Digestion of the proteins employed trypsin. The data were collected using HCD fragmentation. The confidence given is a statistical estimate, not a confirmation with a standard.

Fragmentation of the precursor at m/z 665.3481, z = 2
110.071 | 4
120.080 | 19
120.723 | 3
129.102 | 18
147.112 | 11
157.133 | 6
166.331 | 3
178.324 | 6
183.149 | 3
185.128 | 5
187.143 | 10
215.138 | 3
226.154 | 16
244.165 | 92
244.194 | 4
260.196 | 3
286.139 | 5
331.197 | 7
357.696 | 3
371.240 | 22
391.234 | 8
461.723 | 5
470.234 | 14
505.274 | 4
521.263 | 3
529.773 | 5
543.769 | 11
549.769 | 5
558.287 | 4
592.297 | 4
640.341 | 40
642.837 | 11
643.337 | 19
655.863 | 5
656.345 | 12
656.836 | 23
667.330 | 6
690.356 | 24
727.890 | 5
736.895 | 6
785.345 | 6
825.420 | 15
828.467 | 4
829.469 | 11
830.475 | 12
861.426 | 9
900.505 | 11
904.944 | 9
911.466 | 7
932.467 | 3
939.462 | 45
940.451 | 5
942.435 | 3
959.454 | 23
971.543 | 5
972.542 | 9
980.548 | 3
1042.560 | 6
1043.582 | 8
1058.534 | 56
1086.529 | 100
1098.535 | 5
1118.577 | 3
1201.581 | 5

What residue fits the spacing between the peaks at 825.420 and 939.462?
A residue mass of 114.043, that of asparagine (N), matches the observed gap of 114.042.

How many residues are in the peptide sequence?
Its length is 12 residues.

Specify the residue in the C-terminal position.
K, lysine.

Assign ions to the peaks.
147.112 -> y1, 244.165 -> y2, 391.234 -> y3, 505.274 -> y4, 690.356 -> y6, 959.454 -> y9, 558.287 -> y10²⁺, 215.138 -> b2, 371.240 -> b3, 640.341 -> b6, 825.420 -> b8, 939.462 -> b9, 470.234 -> b9²⁺, 1086.529 -> b10, 543.769 -> b10²⁺, 592.297 -> b11²⁺, 129.102 -> y1-H2O, 226.154 -> y2-H2O, 942.435 -> y9-NH3, 1098.535 -> y10-NH3, 549.769 -> y10-NH3²⁺, 461.723 -> b9-NH3²⁺, 187.143 -> a2, 911.466 -> a9, 1058.534 -> a10, 656.345 -> p-H2O²⁺, 656.836 -> p-NH3²⁺, 120.080 -> F immonium

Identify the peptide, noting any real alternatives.
TIRPGDGQNFPK (prob. 0.99)

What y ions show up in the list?
y1, y2, y3, y4, y6, y9 and y10.

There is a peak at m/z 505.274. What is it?
The peak at m/z 505.274 is y4: the last 4 residues (NFPK), charge 1+.

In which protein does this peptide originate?
peptidylprolyl isomerase (AAT19DRAFT_13362, A0A061B4V9, Rhodotorula toruloides), residues 7 to 18; it is shared, with other genes numbering 1.